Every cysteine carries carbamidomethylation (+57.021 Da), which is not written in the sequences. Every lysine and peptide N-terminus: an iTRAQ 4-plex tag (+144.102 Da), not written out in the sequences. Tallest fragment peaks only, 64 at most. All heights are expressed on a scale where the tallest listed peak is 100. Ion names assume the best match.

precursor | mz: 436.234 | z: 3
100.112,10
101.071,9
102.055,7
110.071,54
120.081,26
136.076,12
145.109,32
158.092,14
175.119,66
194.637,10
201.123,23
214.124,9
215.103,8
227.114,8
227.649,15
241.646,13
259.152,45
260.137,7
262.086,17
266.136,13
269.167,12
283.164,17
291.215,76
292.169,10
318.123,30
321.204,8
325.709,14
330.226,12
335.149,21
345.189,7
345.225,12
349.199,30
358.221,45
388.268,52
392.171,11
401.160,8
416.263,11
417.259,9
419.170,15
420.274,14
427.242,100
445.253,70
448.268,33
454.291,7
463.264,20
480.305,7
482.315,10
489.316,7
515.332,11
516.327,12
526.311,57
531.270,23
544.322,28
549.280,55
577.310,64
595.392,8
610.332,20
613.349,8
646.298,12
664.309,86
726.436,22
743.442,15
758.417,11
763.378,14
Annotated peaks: intact tag 145.109; y1-NH3 158.092; y1 175.119; int. VD 215.103; b1 259.152; int. TC 262.086; y4-H2O++ 266.136; y2-NH3 318.123; a2 330.226; y2 335.149; b2 358.221; a3 417.259; y3-NH3 419.170; b3-H2O 427.242; b3 445.253; a4 516.327; b4-H2O 526.311; y4-H2O 531.270; b4 544.322; y4 549.280; y5-H2O 646.298; y5 664.309; b6 758.417; y6 763.378
Candidate: NVSVVDLTCR
Estimated confidence: 0.99
Mods: only the fixed ones | Monoisotopic mass: 1305.6833 Da | Cleavages seen: 8 of 9 | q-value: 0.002 | Neutral mass: 1305.680 Da | Stretches of unproven order: L7-T8

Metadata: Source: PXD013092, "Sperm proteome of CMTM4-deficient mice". Material from Mus musculus was analysed. Sample conditions: material: sperm; itraq mix: Cmtm4 knockout and wild type. Digested with trypsin. Instrument = Q Exactive.